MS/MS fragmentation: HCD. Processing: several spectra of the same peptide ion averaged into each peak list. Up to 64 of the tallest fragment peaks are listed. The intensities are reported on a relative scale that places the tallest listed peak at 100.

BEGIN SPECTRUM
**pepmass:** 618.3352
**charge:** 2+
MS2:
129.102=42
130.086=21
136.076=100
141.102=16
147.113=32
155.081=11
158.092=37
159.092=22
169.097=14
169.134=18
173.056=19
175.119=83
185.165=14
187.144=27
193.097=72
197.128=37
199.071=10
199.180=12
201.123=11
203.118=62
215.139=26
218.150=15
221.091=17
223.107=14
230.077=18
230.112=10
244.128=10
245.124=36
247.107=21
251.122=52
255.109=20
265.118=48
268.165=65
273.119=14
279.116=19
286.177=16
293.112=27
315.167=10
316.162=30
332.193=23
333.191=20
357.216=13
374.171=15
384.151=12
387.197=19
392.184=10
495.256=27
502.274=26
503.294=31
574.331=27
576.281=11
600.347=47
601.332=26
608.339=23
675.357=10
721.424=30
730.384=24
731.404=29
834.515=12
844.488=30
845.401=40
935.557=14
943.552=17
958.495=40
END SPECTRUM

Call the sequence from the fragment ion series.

Precursor m/z 618.3352 at 2+ works out to 1234.656 Da neutral mass.

We read the y series from the C-terminus, starting from water plus a proton (19.018):
y1 147.113: +128.095 = K
y2 218.150: +71.037 = A
y3 332.193: +114.043 = N
y4 495.256: +163.063 = Y
y5 608.339: +113.083 = L/I
y6 721.424: +113.085 = L/I
y7 834.515: +113.091 = L/I
y8 935.557: +101.042 = T
Gap between the last y ion and the whole peptide (MH+): 300.11 = a gap that may be H + Y, or N + W (this step gives no order)

b ions: N-terminus first, starting mass one proton (1.007):
b2 173.056: +172.049 = a gap that may be D + G (this step gives no order)
b3 230.077: +57.021 = G

b 230.077 plus y 935.557 differs from the neutral mass plus two protons by 71.04 = A

Result: <gap 172.049>GATLLLYNAK, incomplete where a mass is shown. Read L as L or I.

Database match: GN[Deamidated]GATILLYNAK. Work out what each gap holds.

172.049 = GN[Deamidated] (calculated 172.048)
Its calculated mass is 1234.656 Da, and the precursor gives 1234.656.

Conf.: 0.99
Peak identities:
m/z 129.10: y1-H2O
m/z 130.09: y1-NH3
m/z 136.08: immonium Y
m/z 147.11: y1
m/z 173.06: b2
m/z 201.12: y2-NH3
m/z 218.15: y2
m/z 230.08: b3
m/z 230.11: int. GAT
m/z 268.17: int. ATI-H2O
m/z 286.18: int. ATI
m/z 315.17: y3-NH3
m/z 332.19: y3
m/z 384.15: b5-H2O
m/z 495.26: y4
m/z 608.34: y5
m/z 721.42: y6
m/z 834.52: y7
m/z 935.56: y8